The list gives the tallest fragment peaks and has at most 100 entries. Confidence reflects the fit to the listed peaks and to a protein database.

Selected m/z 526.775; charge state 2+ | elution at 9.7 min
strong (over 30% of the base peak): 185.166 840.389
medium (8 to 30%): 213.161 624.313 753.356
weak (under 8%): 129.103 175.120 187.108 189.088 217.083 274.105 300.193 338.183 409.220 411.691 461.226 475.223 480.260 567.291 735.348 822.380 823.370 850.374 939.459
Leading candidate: LVSEGSAAYR (prob. 0.99)
Chemical formula: C45H73N13O16
Calculated monoisotopic mass: 1051.5298 Da
Intensity explained: 98%
Bond coverage: 9 of 9
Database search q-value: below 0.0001
Protein match: Indole-3-glycerol phosphate synthase (trpC, A0A8S0WGQ3)
Order not shown by the fragments: none
Fragment assignments: 175.12 -> y1; 185.17 -> a2; 187.11 -> internal-VS; 189.09 -> internal-SE-CO; 213.16 -> b2; 217.08 -> internal-SE; 274.11 -> internal-SEG; 300.19 -> b3; 338.18 -> y2; 409.22 -> y3; 411.69 -> y8-H2O^2+; 461.23 -> y9-H2O^2+; 480.26 -> y4; 567.29 -> y5; 624.31 -> y6; 735.35 -> y7-H2O; 753.36 -> y7; 822.38 -> y8-H2O; 823.37 -> y8-NH3; 840.39 -> y8; 939.46 -> y9

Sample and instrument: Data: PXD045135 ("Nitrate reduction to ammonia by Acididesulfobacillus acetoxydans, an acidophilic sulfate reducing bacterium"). The origin of the sample is Acididesulfobacillus acetoxydans. Recorded for this sample: strain: DSM 29876; material: cells; medium: anoxic basal medium with glycerol and yeast extract; time: mid-exponential phase; treatment: nitrate as electron acceptor (20 mM nitrate). The peptides result from digestion with trypsin. Note that the data were acquired on Orbitrap Exploris 480 with HCD fragmentation.